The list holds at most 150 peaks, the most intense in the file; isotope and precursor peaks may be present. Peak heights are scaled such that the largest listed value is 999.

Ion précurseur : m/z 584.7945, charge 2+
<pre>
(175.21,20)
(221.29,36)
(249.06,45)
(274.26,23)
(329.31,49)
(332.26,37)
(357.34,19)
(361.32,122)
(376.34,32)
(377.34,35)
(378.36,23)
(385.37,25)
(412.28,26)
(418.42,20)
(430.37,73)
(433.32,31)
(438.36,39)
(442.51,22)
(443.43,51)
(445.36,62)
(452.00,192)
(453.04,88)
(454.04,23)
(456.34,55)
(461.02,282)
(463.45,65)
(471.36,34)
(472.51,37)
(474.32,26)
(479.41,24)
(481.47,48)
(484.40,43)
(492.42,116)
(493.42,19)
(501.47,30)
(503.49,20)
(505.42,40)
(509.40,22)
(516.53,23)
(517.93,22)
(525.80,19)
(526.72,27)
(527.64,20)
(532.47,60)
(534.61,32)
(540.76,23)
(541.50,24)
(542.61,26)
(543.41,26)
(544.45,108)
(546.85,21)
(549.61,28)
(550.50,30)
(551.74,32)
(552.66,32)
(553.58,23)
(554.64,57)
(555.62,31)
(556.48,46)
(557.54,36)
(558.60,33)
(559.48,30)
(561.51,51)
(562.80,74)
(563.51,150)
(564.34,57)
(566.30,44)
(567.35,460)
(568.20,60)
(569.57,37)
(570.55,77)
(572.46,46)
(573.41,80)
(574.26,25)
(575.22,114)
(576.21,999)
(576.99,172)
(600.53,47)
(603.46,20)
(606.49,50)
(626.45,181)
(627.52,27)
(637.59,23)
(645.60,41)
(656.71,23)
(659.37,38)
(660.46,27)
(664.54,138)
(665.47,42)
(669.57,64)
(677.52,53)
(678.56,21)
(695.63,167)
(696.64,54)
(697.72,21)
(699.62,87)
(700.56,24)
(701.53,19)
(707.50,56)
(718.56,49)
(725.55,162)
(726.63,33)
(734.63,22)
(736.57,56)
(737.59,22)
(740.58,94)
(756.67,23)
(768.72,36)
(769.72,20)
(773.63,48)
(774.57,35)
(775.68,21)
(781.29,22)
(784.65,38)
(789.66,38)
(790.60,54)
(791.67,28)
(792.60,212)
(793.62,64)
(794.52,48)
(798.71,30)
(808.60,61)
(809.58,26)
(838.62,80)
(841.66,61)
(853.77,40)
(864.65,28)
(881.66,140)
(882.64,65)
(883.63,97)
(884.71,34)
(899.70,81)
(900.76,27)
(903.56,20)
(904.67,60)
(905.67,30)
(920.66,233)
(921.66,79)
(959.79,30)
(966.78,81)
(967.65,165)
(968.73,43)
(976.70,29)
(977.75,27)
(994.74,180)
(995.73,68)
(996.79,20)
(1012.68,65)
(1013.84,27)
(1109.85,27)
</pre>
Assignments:
y1	175.21
y2	274.26
y3	361.32
y4	492.42
y5	563.51
y6	664.54
y7	792.60
y8	920.66
y8 2+	461.02
b3	377.34
b4	505.42
b5	606.49
b6	677.52
b7	808.60
b9	994.74
y8-NH3	903.56
y8-H2O 2+	452.00
a2	221.29
precursor-H2O 2+	576.21
y4 iso1	493.42
y5 iso1	564.34
y6 iso1	665.47
b6 iso1	678.56
y7 iso1	793.62
b7 iso1	809.58
y8 iso1	921.66
b9 iso1	995.73
Possible sequences:
1) TFQQTAMSVR (confidence 99%)
Modifications: none; Calculated monoisotopic mass: 1167.5706 Da; Share of listed intensity explained: 35%; Observed mass: 1167.574 Da; Order taken from the database: T1-F2

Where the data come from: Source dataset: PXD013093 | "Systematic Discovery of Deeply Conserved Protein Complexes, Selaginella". Species: Selaginella moellendorffii. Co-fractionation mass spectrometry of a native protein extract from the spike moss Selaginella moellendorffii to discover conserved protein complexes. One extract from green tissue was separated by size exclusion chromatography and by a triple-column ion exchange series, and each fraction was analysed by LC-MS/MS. Sample details: run type: fraction series; material: green tissue; extract: native protein extract, size exclusion chromatography; fraction: SEC fraction 20. Protease: trypsin. For these measurements the instrument was Orbitrap Fusion Lumos. Fragments were measured at unit resolution, so match them within 0.5 m/z.